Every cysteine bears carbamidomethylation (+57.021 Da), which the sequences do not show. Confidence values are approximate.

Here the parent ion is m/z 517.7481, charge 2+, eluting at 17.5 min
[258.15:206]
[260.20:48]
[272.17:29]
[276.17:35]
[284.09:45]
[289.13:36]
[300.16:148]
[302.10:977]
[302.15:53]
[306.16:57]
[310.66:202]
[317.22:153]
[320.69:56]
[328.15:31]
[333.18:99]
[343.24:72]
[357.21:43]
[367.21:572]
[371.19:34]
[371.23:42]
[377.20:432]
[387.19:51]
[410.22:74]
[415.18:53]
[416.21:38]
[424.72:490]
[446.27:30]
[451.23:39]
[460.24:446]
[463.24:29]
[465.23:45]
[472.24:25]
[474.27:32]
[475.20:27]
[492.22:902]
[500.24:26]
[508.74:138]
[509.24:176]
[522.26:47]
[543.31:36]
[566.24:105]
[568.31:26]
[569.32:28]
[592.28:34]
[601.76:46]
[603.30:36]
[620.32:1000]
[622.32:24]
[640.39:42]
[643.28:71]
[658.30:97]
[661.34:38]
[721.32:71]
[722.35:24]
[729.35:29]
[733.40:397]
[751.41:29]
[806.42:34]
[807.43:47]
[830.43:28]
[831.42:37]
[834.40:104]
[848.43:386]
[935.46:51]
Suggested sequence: DADLKDAMR
Reliability: confident, 99%
Not ruled out: n/a
Modified residues: none
Molecular formula: C41H71N13O16S
Calculated mass: 1033.4862 Da
Mass error: -4.4 ppm
Explained intensity: 77%
Backbone bonds with an ion: 7 of 8
Organism: Myxococcus xanthus
Neutral mass: 1033.482 Da
Order taken from the database: M8-R9
Peak identities:
y2 306.16
y3 377.20
y4 492.22
y5 620.32
y5^2 310.66
y6 733.40
y6^2 367.21
y7 848.43
y7^2 424.72
y8^2 460.24
b3 302.10
b4 415.18
b6 658.30
b7 729.35
y2-17 289.13
y4-17 475.20
y5-17 603.30
y7-17^2 416.21
y8-18^2 451.23
b3-18 284.09
a4 387.19
prec-18^2 508.74
prec-17^2 509.24
internal ADL 300.16
internal DLK 357.21
internal DLKD 472.24

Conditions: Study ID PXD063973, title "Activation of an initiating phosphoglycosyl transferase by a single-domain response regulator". Organism of origin: Myxococcus xanthus DK 1622. Recorded for this sample: strain: DK1622 background; material: cells. Protease used: trypsin. Instrument used: Orbitrap Exploris 480. Fragmentation used: HCD.